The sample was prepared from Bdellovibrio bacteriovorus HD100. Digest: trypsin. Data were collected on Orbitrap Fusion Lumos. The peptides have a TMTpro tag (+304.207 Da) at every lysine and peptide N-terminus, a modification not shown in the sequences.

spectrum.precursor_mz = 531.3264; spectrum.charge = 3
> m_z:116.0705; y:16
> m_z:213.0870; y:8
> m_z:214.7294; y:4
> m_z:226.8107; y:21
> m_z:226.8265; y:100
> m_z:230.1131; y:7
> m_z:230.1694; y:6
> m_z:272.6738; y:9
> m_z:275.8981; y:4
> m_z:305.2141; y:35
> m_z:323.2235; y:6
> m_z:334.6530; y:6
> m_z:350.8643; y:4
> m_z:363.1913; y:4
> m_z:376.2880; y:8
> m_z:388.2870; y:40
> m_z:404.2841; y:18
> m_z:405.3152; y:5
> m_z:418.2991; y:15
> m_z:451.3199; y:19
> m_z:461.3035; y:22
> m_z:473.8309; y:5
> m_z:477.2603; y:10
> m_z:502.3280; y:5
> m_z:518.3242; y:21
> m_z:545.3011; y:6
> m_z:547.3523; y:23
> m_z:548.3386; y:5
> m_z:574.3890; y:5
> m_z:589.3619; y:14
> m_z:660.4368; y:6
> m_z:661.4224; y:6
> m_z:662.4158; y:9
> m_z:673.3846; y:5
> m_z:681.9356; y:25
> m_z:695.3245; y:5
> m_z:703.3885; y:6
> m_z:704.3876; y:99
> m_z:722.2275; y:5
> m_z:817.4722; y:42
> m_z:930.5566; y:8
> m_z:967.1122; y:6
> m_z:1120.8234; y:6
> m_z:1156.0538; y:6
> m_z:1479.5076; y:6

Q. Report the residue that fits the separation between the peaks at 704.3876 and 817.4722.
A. The spacing comes out at 113.0846. That corresponds to leucine or isoleucine (L/I), residue mass 113.0841.

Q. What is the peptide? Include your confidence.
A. VNADLIKNP
Estimated confidence: 99%

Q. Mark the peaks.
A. y_1+ at 116.0705, y_2-NH3+ at 213.0870, y_2+ at 230.1131, whole tag at 305.2141, a_1+ at 376.2880, b_1+ at 404.2841, b_2+ at 518.3242, b_3+ at 589.3619, int IKN at 660.4368, y_3+ at 662.4158, b_7++ at 681.9356, b_4+ at 704.3876, b_5+ at 817.4722, b_6+ at 930.5566

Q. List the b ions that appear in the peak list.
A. b1, b2, b3, b4, b5, b6 and b7.

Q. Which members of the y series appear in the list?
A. y1, y2 and y3.

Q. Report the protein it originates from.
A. phosphatidylserine decarboxylase (psd, Q6MLZ2), residues 281 to 289.

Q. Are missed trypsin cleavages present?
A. 1, C-terminal to K7.